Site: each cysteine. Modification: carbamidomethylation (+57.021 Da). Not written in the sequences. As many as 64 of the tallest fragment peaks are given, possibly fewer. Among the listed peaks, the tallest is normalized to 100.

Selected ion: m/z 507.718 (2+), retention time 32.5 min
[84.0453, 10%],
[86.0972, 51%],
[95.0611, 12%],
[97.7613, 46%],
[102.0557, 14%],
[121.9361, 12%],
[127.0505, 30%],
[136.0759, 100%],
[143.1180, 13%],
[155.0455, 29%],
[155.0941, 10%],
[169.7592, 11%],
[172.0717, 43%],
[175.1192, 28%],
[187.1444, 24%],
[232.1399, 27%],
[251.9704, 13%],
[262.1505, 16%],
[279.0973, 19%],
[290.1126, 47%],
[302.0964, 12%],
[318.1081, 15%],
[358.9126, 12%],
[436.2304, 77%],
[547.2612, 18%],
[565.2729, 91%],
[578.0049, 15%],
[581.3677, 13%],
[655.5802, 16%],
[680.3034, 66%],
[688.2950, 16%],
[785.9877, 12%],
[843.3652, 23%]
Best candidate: GNYDEGFGR (0.99)
Modified residues: none; Elemental formula: C43H59N13O16; Theoretical neutral mass: 1013.4203 Da; Matched intensity: 61%; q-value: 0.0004; Protein's organism: Homo sapiens
Ion assignments: 84.05 Imm-E-H2O, 102.06 Imm-E, 136.08 Imm-Y, 155.05 b2-NH3, 172.07 b2, 175.12 y1, 232.14 y2, 279.10 internal YD, 302.10 internal DEG, 318.11 b3-NH3, 436.23 y4, 547.26 y5-H2O, 565.27 y5, 680.30 y6, 843.37 y7

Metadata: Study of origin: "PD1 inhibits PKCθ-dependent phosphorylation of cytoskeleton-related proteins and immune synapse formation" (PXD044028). The sample was prepared from Homo sapiens. Conditions of this sample: material: primary CD4 T cells; extract: anti-PKCθ immunoprecipitation. Digestion was done with trypsin.